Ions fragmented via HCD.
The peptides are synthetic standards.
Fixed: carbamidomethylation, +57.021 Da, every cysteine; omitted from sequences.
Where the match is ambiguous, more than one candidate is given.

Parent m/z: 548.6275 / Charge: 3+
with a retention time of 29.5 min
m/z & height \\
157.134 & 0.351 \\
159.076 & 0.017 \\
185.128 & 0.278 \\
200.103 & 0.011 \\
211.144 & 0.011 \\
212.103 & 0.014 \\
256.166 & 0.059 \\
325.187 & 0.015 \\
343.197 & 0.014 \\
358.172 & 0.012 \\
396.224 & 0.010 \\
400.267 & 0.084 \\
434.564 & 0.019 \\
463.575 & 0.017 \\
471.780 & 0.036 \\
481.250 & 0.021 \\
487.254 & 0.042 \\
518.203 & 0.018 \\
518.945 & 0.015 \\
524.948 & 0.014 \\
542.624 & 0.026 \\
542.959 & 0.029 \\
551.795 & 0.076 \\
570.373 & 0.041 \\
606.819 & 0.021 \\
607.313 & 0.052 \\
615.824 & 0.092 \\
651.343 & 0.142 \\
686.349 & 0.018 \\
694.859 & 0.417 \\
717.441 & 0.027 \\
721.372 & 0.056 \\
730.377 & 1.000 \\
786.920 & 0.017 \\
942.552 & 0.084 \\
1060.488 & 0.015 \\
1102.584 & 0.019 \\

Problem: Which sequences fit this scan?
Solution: ALASAQCPQFGIPRK
Certainty: 99%

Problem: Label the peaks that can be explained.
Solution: 400.267 y3, 570.373 y5, 717.441 y6, 942.552 y8, 471.780 y8^2+, 1102.584 y9, 551.795 y9^2+, 615.824 y10^2+, 651.343 y11^2+, 694.859 y12^2+, 463.575 y12^3+, 730.377 y13^2+, 487.254 y13^3+, 786.920 y14^2+, 524.948 y14^3+, 185.128 b2, 256.166 b3, 343.197 b4, 607.313 y10-17^2+, 686.349 y12-17^2+, 721.372 y13-18^2+, 325.187 b4-18, 396.224 b5-18, 157.134 a2, 542.624 p-18^3+, 159.076 internal-AS, 200.103 internal-AQ, 211.144 internal-IP, 358.172 internal-ASAQ, 542.959 p-18^3+ M+1